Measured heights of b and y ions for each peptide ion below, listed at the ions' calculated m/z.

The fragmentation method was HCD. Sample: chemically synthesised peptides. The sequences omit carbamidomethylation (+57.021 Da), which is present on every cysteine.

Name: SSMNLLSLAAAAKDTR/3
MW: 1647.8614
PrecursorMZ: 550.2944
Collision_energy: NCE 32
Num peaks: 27
175.071 26 b2
175.119 9 y1
276.167 100 y2
295.666 1 y5++
306.112 3 b3
331.185 4 y6++
366.704 9 y7++
391.194 7 y3
402.222 18 y8++
420.155 9 b4
458.764 19 y9++
502.280 65 y10++
519.289 11 y4
533.239 8 b5
558.822 81 y11++
590.326 21 y5
615.364 37 y12++
661.363 30 y6
672.386 50 y13++
687.358 1 b14++
732.400 44 y7
737.906 26 y14++
781.422 4 y15++
803.437 49 y8
916.521 17 y9
1003.553 39 y10
1116.637 11 y11

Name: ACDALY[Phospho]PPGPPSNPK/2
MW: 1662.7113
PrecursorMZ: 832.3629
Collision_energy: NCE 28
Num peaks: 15
232.075 4 b2
244.166 1 y2
347.102 13 b3
418.139 12 b4
445.740 4 y9++
531.223 7 b5
639.346 5 y6
696.367 7 y7
774.253 17 b6
793.420 7 y8
890.473 100 y9
1133.503 18 y10
1246.587 8 y11
1317.624 2 y12
1432.651 3 y13

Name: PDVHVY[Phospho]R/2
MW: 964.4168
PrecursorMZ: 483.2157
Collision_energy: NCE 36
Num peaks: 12
175.119 26 y1
213.087 75 b2
312.155 7 b3
327.642 100 y4++
377.176 17 y5++
418.149 31 y2
434.689 14 y6++
449.214 7 b4
517.217 83 y3
654.276 77 y4
753.344 31 y5
868.371 26 y6

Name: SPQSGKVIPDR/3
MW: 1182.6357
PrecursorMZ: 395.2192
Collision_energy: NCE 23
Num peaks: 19
175.119 8 y1
185.092 9 b2
194.103 11 y3++
250.645 4 y4++
293.153 2 b6++
313.151 2 b3
342.687 6 b7++
387.199 100 y3
392.737 4 y7++
399.229 15 b8++
400.183 2 b4
436.253 17 y8++
457.204 1 b5
500.283 34 y4
548.809 14 y10++
585.299 6 b6
599.351 4 y5
684.367 14 b7
797.452 2 b8

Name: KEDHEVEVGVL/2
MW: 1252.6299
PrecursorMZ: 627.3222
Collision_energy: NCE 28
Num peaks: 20
132.102 14 y1
231.170 11 y2
288.192 4 y3
320.140 1 b5++
369.674 3 b6++
373.172 1 b3
387.260 4 y4
434.196 16 b7++
483.730 17 b8++
498.753 2 y9++
510.231 4 b4
512.241 100 b9++
516.303 1 y5
561.775 61 b10++
639.273 6 b5
738.342 9 b6
867.384 17 b7
966.453 17 b8
1023.474 54 b9
1122.543 13 b10

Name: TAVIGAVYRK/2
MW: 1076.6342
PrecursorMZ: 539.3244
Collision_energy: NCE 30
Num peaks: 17
147.113 6 y1
173.092 47 b2
272.160 56 b3
303.214 2 y2
347.206 4 y6++
385.245 5 b4
403.748 18 y7++
442.266 1 b5
453.282 25 y8++
466.277 7 y3
488.801 5 y9++
513.303 2 b6
636.383 12 y5
693.404 100 y6
806.488 61 y7
905.557 17 y8
976.594 1 y9

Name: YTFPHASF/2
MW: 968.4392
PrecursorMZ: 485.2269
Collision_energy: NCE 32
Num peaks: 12
166.086 25 y1
231.111 3 y4++
253.118 11 y2
265.118 31 b2
323.653 4 b5++
353.171 3 y6++
461.214 62 y4
558.267 100 y5
646.298 1 b5
705.336 37 y6
717.336 1 b6
806.383 19 y7

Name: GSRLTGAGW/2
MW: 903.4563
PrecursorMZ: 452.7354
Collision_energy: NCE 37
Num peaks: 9
145.061 3 b2
205.097 100 y1
262.119 60 y2
301.162 29 b3
414.246 4 b4
515.294 11 b5
572.315 37 b6
643.352 45 b7
700.374 77 b8

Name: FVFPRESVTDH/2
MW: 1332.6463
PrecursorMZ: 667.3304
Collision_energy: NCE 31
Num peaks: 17
156.077 100 y1
247.144 33 b2
271.104 26 y2
372.151 15 y3
394.213 2 b3
470.728 13 y8++
471.220 4 y4
544.262 30 y9++
558.252 3 y5
593.796 9 y10++
776.409 3 b6
863.441 3 b7
940.448 24 y8
962.509 11 b8
1063.557 12 b9
1087.517 21 y9
1178.584 66 b10

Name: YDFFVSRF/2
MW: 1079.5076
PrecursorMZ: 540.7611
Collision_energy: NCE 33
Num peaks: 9
166.086 28 y1
279.098 63 b2
322.187 4 y2
409.219 34 y3
426.166 14 b3
508.288 91 y4
655.356 98 y5
802.425 100 y6
917.452 59 y7

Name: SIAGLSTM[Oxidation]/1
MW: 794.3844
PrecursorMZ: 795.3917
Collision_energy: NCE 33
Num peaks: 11
166.053 100 y1
201.123 34 b2
267.101 86 y2
272.160 13 b3
329.182 85 b4
354.133 61 y3
442.266 11 b5
467.217 9 y4
524.238 10 y5
529.298 6 b6
595.276 18 y6